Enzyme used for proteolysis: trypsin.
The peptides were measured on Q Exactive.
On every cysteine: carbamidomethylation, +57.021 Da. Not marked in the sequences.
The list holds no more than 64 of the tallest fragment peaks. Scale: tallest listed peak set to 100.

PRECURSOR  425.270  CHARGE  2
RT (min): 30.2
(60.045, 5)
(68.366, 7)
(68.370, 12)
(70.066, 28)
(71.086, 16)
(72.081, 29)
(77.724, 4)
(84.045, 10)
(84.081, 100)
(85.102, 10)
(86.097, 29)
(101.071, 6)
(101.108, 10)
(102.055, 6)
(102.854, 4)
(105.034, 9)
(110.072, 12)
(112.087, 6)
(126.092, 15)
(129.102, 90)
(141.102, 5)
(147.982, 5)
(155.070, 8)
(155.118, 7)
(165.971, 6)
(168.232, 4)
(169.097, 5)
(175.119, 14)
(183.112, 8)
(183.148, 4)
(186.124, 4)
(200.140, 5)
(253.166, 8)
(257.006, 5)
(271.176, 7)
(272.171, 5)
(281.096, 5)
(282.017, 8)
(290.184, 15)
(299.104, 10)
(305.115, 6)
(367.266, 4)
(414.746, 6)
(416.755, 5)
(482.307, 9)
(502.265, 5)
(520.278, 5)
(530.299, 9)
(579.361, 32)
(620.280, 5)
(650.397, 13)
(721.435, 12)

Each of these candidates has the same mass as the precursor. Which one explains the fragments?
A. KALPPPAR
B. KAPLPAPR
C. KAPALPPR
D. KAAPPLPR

The answer is D, KAAPPLPR.

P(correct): 99%
Ion assignments: 175.119: y1+ +R; 272.171: y2+ +P; 482.307: y4+ +PL; 579.361: y5+ +P; 290.184: y5++; 650.397: y6+ +A; 721.435: y7+ +A; 200.140: b2+ +KA; 271.176: b3+ +A; 183.112: b2-NH3+; 253.166: b3-H2O+; 101.108: a1+; 416.755: parent-NH3++; 70.066: P immonium; 84.081: K-NH3 immonium; 86.097: L/I immonium; 112.087: R-NH3 immonium